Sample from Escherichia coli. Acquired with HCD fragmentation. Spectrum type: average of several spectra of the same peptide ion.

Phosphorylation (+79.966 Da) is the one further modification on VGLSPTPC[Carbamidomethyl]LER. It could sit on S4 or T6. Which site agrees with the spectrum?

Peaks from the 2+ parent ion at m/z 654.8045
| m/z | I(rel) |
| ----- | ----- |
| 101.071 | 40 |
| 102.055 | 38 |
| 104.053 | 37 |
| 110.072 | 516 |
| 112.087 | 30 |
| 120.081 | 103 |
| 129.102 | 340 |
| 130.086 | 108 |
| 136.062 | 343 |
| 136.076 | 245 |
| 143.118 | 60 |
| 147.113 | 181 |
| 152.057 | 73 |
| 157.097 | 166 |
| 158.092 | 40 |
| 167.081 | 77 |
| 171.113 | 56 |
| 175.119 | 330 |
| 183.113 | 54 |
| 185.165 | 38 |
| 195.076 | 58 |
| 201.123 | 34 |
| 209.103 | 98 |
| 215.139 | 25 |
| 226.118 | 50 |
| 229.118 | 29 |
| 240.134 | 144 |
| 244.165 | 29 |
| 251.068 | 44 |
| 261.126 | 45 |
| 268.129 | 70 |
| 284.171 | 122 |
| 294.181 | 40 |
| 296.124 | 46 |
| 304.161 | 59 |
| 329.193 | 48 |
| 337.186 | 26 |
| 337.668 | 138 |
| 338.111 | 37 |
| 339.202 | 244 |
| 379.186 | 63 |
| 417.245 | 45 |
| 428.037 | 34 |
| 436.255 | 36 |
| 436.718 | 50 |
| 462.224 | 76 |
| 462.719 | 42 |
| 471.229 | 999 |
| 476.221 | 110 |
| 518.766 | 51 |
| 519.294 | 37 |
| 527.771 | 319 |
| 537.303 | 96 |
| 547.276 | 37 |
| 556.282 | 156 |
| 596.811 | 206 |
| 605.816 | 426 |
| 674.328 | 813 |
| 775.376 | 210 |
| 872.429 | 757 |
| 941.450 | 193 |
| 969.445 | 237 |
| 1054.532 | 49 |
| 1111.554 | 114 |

Assigned site S4: VGLS[Phospho]PTPC[Carbamidomethyl]LER. The site that agrees with y7++ at 436.718, y6 at 775.376 and y7 at 872.429 is S4 and not T6.

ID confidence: 99%
Fragment assignments: 471.229: y8-H3PO4++ | 674.328: y5 | 872.429: y7 | 605.816: p-H3PO4++ | 129.102: a2 | 175.119: y1 | 527.771: y9-H3PO4++ | 339.202: b4-H3PO4 | 775.376: y6 | 941.450: y8-H3PO4 | 157.097: b2 | 556.282: y10-H3PO4++ | 337.668: y5++ | 1111.554: y10-H3PO4 | 537.303: b6-H3PO4 | 379.186: y6-H2O++ | 143.118: int(GL-CO) | 304.161: y2 | 171.113: int(GL) | 436.718: y7++ | 1054.532: y9-H3PO4 | 417.245: y3 | 158.092: y1-NH3 | 102.055: imm E | 338.111: int(GLS[Phospho]) | 436.255: b5-H3PO4 | 112.087: imm R-NH3